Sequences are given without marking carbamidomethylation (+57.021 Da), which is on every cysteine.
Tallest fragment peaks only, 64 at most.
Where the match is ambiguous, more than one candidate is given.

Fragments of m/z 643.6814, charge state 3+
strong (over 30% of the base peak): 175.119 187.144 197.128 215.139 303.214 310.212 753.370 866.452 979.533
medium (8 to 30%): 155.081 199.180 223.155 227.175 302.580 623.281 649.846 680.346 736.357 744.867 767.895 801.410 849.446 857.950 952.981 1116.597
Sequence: ITLLEAGDHILGMFDKR
Assignment confidence: near certain
Other possibilities: none
Chemical formula: C86H141N23O25S | Theoretical neutral mass: 1928.0190 Da | Mass error: +1.8 ppm | Matched intensity: 83% | Cleavages seen: 10 of 16 | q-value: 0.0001 | Precursor neutral mass: 1928.022 Da | Order taken from the database: I1-T2, A6-D8, G12-D15
Labelled peaks: 175.12 is y1+ | 187.14 is a2+ | 197.13 is b2-H2O+ | 199.18 is int LL-CO | 215.14 is b2+ | 227.18 is int LL | 303.21 is y2+ | 310.21 is b3-H2O+ | 680.35 is y12++ | 744.87 is y13++ | 753.37 is y6+ | 801.41 is y14++ | 857.95 is y15++ | 866.45 is y7+ | 979.53 is y8+ | 1116.60 is y9+

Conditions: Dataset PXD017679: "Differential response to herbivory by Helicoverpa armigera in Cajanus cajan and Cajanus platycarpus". The sample comes from Cajanus cajan. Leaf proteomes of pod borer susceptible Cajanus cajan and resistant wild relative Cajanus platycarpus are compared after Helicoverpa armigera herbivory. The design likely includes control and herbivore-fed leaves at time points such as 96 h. Sample details: material: leaf. Protein cleavage by trypsin. Run on Q Exactive HF.